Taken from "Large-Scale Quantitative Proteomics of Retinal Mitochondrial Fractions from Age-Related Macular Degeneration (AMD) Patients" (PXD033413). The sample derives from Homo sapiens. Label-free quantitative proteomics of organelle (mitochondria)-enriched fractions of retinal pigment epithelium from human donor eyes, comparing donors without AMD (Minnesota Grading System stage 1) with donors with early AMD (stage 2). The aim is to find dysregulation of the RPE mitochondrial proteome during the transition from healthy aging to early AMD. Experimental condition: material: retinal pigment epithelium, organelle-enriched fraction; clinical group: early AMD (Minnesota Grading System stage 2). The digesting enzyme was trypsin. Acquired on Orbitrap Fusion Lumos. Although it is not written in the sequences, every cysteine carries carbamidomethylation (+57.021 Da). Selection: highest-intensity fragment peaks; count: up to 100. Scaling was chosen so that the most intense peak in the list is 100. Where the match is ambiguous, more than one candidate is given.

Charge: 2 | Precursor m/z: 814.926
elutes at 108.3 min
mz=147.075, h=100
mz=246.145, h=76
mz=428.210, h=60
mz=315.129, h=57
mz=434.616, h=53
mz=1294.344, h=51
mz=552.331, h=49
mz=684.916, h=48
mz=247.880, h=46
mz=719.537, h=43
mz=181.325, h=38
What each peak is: 147.075 -> y(1) | 246.145 -> y(2) | 315.129 -> b(3) | 428.210 -> b(4)
Interpretation: GEQILLSDNAASLAVQ
Reliability: probable
Also possible: n/a
Share of listed intensity explained: 47%; Backbone bonds with an ion: 4 of 15; From protein: Metaxin-2 (MTX2, O75431); Position in protein: 30-45; Organism: Homo sapiens; Observed mass: 1627.837 Da; Specificity: one end was not made by the enzyme; Residues the ladder does not order: G1-Q3, L5-A14